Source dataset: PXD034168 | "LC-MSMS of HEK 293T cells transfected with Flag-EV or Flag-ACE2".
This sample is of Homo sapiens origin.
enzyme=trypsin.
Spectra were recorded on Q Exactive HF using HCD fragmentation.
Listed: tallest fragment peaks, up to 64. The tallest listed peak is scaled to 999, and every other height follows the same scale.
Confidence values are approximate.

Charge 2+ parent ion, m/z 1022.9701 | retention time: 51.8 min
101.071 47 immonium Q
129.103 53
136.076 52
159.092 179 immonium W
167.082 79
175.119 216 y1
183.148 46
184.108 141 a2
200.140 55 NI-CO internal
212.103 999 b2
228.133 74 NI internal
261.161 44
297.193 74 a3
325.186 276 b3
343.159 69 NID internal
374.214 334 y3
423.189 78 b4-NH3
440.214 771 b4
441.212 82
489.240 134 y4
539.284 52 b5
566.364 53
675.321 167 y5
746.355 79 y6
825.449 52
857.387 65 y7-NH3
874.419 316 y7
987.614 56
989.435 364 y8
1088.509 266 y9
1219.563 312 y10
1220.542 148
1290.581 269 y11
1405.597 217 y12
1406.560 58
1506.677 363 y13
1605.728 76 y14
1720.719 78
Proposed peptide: PNIDVTDAMVDQAWDAQR
Match confidence: very high, 99%
Elemental formula: C86H133N25O31S; Matched intensity: 88%; Backbone bonds with an ion: 15 of 17; Order taken from the database: P1-N2, A16-Q17